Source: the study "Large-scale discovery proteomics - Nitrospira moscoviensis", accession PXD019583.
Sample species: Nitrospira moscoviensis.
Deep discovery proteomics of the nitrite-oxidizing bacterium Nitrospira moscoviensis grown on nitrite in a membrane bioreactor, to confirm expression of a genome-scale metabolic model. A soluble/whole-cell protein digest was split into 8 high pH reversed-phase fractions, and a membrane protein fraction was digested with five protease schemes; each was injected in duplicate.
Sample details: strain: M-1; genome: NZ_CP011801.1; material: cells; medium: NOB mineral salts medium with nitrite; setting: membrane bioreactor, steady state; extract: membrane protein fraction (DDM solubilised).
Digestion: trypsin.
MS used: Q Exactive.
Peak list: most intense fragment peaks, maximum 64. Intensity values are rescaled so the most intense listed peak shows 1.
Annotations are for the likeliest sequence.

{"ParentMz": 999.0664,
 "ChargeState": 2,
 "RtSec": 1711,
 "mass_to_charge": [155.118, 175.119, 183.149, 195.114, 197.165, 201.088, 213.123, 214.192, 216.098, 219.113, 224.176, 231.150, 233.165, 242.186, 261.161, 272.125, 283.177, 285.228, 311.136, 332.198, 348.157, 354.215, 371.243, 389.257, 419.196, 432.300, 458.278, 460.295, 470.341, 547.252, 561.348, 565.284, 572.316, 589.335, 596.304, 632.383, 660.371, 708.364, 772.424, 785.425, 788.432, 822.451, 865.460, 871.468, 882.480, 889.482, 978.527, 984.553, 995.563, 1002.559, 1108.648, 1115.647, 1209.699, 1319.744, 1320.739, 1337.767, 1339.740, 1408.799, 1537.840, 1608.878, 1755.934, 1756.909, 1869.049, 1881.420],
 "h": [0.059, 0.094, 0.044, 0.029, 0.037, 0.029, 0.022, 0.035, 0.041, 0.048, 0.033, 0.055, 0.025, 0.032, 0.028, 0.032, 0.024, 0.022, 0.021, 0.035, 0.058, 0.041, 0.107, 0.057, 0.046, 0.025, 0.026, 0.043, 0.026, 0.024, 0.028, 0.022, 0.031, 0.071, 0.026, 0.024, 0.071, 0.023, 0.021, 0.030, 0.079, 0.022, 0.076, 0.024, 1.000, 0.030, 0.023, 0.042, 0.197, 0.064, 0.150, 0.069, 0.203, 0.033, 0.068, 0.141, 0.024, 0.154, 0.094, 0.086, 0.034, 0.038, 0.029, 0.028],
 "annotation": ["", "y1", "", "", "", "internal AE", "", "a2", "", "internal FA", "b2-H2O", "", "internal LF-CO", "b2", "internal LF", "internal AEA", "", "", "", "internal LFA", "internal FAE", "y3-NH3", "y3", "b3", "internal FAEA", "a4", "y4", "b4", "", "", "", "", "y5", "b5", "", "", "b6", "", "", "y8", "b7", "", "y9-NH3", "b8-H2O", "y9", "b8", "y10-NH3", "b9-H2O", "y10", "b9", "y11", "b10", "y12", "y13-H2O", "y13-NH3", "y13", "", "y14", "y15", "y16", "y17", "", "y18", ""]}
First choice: KLFAEAQTLIPGGVNSPVR [confident, 99%]
PTMs: none; Bonds covered: 15 of 18; Protein match: Glutamate-1-semialdehyde 2,1-aminomutase (hemL, A0A0K2GJ57); Position in protein: 8-26; Peptide ends: one end was not made by the enzyme; Order not shown by the fragments: G12-V14, P17-V18